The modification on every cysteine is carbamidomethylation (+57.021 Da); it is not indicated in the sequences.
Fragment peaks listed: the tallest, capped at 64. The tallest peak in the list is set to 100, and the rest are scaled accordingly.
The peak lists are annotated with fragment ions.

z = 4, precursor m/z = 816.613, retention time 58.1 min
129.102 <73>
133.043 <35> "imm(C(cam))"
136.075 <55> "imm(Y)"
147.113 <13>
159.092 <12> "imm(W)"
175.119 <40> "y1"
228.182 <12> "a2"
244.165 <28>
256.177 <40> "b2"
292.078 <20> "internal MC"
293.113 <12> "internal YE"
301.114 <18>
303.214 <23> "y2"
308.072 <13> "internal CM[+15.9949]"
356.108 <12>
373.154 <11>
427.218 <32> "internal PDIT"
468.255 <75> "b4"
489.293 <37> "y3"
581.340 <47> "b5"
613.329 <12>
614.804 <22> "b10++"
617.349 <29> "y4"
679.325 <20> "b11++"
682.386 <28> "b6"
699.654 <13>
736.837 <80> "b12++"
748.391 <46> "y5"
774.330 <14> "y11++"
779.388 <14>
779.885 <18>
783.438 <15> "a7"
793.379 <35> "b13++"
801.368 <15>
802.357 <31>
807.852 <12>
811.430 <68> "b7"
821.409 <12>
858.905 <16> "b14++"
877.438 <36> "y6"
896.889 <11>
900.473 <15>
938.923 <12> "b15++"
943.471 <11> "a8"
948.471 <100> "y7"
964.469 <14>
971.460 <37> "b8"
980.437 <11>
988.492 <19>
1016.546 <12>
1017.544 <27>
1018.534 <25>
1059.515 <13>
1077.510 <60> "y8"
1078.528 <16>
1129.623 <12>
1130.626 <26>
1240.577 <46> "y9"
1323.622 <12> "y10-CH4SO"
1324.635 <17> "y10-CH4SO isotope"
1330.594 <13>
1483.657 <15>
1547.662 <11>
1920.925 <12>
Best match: RVPDITECKEEDIMCM[+15.9949]YEAEMQWKR (0.98)
Modified residues: oxidation on M16
Chemical formula: C136H215N37O46S5
Backbone bonds with an ion: 21 of 24
From protein: NADH dehydrogenase [ubiquinone] 1 beta subcomplex subunit 10 (NDUFB10, O96000)
Protein positions: 64-88
Neutral mass: 3262.423 Da
Order not shown by the fragments: R1-V2, P3-D4, K9-E10

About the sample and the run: The sample derives from Homo sapiens. Conditions of this sample: clinical group: histologically normal; time: fetal; material: ovary; extract: basic reversed-phase peptide fractionation; method: basic reversed-phase fractionation, LTQ Orbitrap Elite; fraction: 08. Cleaved with trypsin. Fragmentation by HCD.